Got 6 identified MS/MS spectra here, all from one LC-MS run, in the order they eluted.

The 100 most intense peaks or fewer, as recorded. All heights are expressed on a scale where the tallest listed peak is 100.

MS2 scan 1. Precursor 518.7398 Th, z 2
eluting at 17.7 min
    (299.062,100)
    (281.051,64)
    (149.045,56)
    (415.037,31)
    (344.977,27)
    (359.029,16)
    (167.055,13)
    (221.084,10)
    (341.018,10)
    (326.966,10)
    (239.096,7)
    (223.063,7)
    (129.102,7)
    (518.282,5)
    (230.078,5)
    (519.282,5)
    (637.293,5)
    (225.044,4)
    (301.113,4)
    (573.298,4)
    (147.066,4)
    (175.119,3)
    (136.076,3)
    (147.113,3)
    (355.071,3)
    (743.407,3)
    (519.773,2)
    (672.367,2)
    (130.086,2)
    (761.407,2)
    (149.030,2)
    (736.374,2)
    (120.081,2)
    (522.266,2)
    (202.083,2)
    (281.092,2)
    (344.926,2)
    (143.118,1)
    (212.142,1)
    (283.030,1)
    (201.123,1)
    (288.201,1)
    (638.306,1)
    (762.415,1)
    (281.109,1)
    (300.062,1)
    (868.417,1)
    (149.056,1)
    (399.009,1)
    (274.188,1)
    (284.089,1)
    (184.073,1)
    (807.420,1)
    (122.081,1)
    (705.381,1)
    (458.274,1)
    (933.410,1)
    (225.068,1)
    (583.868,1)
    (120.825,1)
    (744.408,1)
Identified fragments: y1+ at 175.119; a2+ at 202.083; b2+ at 230.078; b3-NH3+ at 284.089; y2+ at 288.201; b3+ at 301.113; y4+ at 522.266; y5-CH4SO+ at 573.298; y5+ at 637.293; y6-CH4SO+ at 672.367
Peptide call: NDAVDSM[Oxidation]LR [probable, 90%]
Monoisotopic mass: 1035.4655 Da
Backbone bonds with an ion: 6 of 8
Precursor neutral mass: 1035.465 Da

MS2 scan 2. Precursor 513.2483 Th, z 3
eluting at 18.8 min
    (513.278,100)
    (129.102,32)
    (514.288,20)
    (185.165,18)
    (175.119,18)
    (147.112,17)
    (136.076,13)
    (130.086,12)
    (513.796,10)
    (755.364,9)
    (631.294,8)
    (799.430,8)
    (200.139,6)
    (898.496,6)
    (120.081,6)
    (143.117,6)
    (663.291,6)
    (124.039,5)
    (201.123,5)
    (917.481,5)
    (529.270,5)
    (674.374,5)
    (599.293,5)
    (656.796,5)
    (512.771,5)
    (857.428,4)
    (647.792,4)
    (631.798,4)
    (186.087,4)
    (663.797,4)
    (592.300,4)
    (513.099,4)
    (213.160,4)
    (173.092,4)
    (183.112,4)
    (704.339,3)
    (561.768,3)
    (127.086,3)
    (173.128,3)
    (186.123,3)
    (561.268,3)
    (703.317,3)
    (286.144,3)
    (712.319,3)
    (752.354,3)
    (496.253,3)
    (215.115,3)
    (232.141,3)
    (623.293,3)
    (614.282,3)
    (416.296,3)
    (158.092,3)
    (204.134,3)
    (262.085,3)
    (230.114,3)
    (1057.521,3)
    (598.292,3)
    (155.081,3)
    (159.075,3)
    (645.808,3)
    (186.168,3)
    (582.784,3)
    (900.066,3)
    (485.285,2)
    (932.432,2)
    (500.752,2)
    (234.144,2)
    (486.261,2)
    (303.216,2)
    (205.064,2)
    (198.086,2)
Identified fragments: y1-NH3+ at 158.092; y1+ at 175.119; a2+ at 185.165; a2+ isotope at 186.168; y3-NH3++ at 200.139; b2+ at 213.160; int. GM[Oxidation]G at 262.085; y2+ at 303.216; y3+ at 416.296; y9-CH4SO++ at 529.270; y9++ at 561.268; y9++ isotope at 561.768; y11-CH4SO++ at 631.294; y11-CH4SO++ isotope at 631.798; y11++ at 663.291; y11++ isotope at 663.797; y5+ at 674.374; y7+ at 917.481
Peptide call: IVGM[Oxidation]GM[Oxidation]NEEELKR [secure, 98%]
Monoisotopic mass: 1536.7276 Da
Backbone bonds with an ion: 7 of 12
Precursor neutral mass: 1536.723 Da

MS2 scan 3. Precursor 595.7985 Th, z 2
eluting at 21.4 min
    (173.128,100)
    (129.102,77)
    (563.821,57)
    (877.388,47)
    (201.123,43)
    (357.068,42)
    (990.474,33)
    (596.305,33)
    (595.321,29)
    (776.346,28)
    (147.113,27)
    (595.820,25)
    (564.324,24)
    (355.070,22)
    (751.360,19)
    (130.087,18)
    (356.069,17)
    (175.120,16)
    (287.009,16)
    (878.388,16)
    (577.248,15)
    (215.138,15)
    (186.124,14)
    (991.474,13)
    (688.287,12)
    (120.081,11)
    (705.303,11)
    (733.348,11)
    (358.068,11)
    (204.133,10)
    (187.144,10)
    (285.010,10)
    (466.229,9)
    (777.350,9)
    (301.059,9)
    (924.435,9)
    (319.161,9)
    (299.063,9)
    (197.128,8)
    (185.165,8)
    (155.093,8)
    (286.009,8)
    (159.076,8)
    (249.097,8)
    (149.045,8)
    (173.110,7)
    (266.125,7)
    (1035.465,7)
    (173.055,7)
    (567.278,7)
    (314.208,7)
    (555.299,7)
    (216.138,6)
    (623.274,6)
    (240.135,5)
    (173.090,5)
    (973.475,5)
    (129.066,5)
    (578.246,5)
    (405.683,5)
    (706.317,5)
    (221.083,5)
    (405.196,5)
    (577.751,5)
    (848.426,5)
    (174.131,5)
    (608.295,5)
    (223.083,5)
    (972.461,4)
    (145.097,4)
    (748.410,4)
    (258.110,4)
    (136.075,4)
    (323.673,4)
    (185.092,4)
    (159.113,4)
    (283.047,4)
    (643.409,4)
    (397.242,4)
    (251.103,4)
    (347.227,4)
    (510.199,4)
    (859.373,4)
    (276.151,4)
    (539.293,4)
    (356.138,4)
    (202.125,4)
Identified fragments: y1-H2O+ at 129.102; y1-NH3+ at 130.087; y1+ at 147.113; a2+ at 173.128; a2+ isotope at 174.131; b2+ at 201.123; b2+ isotope at 202.125; y2+ at 276.151; b3+ at 314.208; b4-H2O+ at 397.242; y3+ at 405.196; y5+ at 577.248; y5+ isotope at 578.246; y6-NH3+ at 688.287; y6+ at 705.303; y7+ at 776.346; y7+ isotope at 777.350; y8-H2O+ at 859.373; y8+ at 877.388; y8+ isotope at 878.388; y9-H2O+ at 972.461; y9+ at 990.474; y9+ isotope at 991.474
Peptide call: SILTAQGDEEK [secure, 99%]
Monoisotopic mass: 1189.5826 Da
Backbone bonds with an ion: 8 of 10
Precursor neutral mass: 1189.582 Da

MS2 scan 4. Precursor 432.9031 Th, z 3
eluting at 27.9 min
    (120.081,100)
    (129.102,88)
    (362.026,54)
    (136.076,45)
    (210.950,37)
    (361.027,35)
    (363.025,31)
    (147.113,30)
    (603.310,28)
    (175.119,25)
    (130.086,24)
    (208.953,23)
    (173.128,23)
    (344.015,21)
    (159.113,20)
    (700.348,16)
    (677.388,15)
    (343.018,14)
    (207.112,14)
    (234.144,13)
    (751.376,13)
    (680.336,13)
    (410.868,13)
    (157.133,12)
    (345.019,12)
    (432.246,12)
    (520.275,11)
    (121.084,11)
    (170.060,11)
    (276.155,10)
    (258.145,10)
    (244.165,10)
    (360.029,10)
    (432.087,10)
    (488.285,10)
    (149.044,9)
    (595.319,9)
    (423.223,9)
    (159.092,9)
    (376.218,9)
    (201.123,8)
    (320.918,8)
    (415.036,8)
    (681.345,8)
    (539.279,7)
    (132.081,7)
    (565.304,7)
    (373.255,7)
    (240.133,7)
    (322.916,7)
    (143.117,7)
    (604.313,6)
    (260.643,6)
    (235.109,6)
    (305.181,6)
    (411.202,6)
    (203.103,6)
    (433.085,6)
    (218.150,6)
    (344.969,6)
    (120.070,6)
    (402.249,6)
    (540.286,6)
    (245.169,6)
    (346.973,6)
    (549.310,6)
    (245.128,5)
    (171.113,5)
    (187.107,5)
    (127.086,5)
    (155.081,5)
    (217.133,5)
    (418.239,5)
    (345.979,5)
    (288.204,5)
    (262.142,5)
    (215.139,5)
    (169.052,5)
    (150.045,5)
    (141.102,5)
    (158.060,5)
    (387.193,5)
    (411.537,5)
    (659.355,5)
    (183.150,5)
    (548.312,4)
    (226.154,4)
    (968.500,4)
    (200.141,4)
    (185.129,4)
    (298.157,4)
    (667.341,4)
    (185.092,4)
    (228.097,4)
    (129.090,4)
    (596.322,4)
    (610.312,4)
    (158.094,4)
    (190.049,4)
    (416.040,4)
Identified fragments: immonium F at 120.081; immonium F isotope at 121.084; y1-H2O+ at 129.102; y1-NH3+ at 130.086; immonium Y at 136.076; y1+ at 147.113; a2+ at 173.128; b2+ at 201.123; y2+ at 234.144; y3+ at 305.181; y4+ at 376.218; y5+ at 539.279; y5+ isotope at 540.286; y6+ at 610.312; y7+ at 667.341; y10+ at 968.500
Peptide call: SLKPGFGAYAASK [secure, 99%]
Monoisotopic mass: 1295.6874 Da
Backbone bonds with an ion: 9 of 12
Precursor neutral mass: 1295.687 Da

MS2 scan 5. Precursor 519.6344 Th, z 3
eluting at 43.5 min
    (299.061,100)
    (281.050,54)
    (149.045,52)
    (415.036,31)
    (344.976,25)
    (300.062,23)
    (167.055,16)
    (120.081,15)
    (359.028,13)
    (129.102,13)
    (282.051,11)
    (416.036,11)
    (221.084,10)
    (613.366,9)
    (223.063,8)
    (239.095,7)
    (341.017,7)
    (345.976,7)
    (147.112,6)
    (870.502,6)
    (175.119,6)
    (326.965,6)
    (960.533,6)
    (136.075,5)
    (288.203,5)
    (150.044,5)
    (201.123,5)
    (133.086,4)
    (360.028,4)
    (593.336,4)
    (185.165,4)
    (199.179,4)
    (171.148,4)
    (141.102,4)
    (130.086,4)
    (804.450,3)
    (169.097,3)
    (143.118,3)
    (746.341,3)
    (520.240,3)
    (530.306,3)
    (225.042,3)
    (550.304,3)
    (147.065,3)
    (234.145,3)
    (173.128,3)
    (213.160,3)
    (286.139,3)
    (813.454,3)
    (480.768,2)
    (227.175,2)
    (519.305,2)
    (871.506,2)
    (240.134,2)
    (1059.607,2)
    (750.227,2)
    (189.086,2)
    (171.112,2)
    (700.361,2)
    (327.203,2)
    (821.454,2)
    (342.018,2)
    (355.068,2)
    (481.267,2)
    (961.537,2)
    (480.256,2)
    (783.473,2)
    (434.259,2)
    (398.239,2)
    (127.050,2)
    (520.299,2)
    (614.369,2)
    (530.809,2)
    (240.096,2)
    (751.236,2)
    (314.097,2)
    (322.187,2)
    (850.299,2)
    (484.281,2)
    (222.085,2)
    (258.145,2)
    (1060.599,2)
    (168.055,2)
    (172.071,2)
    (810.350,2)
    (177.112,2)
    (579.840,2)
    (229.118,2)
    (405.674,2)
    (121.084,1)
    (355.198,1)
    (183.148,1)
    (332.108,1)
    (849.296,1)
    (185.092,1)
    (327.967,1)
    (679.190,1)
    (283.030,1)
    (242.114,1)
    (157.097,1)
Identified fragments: y1-H2O+ at 129.102; y1-NH3+ at 130.086; y1+ at 147.112; y2-NH3+ at 201.123; a3+ at 258.145; b3+ at 286.139; y9++ at 480.768; y9++ isotope at 481.267; y10++ at 530.306; y10++ isotope at 530.809; y11++ at 579.840; y7+ at 804.450; y9+ at 960.533; y9+ isotope at 961.537; y10+ at 1059.607
Peptide call: GDILVVGVTEKDLAK [probable, 90%]
Monoisotopic mass: 1555.8821 Da
Backbone bonds with an ion: 6 of 14
Precursor neutral mass: 1555.881 Da

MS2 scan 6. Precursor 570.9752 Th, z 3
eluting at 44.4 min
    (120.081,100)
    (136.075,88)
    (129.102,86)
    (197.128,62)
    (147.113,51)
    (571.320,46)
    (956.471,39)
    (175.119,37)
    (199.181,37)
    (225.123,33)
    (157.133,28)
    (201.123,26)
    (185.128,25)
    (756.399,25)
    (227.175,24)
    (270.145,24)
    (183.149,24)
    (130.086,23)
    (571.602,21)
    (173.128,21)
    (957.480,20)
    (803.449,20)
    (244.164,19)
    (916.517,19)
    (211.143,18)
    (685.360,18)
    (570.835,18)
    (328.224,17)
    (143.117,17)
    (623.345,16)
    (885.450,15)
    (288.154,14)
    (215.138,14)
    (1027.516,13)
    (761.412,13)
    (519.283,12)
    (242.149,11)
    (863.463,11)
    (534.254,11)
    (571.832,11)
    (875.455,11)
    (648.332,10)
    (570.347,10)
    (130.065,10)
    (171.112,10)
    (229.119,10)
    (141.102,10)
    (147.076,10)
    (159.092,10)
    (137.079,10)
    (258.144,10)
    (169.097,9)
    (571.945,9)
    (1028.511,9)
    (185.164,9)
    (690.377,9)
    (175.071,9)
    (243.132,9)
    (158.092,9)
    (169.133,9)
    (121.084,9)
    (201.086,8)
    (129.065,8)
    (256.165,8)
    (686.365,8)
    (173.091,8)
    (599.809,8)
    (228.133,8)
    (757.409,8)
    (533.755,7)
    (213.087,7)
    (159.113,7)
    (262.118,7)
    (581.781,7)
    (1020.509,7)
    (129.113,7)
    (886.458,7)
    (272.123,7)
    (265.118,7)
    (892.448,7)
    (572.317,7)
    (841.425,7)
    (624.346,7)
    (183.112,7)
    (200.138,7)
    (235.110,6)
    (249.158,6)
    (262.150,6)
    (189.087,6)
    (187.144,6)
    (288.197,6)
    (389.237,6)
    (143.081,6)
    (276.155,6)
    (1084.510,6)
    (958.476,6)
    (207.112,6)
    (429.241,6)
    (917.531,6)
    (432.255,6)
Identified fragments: y1-H2O+ at 129.102; y2-NH3++ at 130.065; y1-NH3+ at 130.086; a2+ at 147.076; y1+ at 147.113; b2+ at 175.071; y2-H2O+ at 258.144; b3-H2O+ at 270.145; y2+ at 276.155; b3+ at 288.154; y3+ at 389.237; y9-H2O++ at 533.755; y5+ at 623.345; y5+ isotope at 624.346; y7+ at 841.425; y8-CH4SO+ at 892.448; y9-CH4SO+ at 1020.509; y9+ at 1084.510
Peptide call: SSILLLQDM[Oxidation]APHLEK [secure, 99%]
Monoisotopic mass: 1709.9022 Da
Backbone bonds with an ion: 8 of 14
Precursor neutral mass: 1709.904 Da
Another precursor seems to contribute: LAAEAYSIFR [z=2] - y1+ at 175.119; b2+ at 185.128; b3+ at 256.165; y6+ at 756.399; y7+ at 885.450; y9+ at 1027.516

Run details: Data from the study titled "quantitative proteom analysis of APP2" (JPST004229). Sample: Arabidopsis thaliana. The study examines how Rubisco large subunit (RbcL) in Arabidopsis is processed at its N-terminus by chloroplast aminopeptidases (MetAP1C, AMPP2) and the acetyltransferase GNAT7. It asks how disrupting this pathway affects Rubisco assembly, stimulation and stability. This dataset is a quantitative proteome analysis related to AMPP2. For digestion, trypsin was used. MS2 spectra: HCD, acquired on Orbitrap Exploris 480.